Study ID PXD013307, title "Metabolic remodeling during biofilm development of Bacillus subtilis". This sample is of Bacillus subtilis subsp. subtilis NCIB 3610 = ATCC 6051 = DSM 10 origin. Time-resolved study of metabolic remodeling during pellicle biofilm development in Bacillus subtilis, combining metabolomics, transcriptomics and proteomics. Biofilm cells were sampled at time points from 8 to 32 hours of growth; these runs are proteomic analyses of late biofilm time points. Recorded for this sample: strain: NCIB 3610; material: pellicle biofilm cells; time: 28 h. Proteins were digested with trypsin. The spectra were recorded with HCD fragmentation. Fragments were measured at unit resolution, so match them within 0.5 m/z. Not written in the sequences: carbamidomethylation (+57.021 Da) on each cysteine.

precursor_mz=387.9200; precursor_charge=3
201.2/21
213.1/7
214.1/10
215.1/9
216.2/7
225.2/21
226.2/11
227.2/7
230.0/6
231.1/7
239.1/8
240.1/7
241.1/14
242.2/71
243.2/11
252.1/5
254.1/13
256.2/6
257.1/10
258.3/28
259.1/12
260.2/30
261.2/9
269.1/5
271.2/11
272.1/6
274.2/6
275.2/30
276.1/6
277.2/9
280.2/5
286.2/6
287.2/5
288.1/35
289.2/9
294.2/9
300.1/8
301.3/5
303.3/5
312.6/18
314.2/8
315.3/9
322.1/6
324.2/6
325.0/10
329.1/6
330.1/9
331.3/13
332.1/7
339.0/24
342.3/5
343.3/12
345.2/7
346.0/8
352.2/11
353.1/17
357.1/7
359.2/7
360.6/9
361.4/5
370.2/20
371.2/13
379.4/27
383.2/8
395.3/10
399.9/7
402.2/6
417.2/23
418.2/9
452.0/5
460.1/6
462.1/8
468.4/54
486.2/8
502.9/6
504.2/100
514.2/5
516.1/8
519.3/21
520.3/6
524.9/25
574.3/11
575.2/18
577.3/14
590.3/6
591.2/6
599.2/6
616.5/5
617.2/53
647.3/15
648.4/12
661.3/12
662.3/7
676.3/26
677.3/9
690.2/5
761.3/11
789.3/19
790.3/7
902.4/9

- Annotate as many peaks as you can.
  - 260.2: y_2 +LK
- 359.2: y_3 +V
- 399.9: y_7^2
- 468.4: y_8^2 +H
- 524.9: y_9^2 +I
- 617.2: b_5
- 402.2: b_7^2 +SV
- 902.4: b_8 +V
- 242.2: y_2-H2O

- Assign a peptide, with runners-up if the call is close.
  1) IIHRPSVVLK (0.99)

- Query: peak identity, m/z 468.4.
  The peak at m/z 468.4 comes from y_8^2, that is, the last 8 residues (HRPSVVLK), charge 2+.

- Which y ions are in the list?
  y2, y3, y7, y8 and y9.

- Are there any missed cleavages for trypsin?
  Count: 0.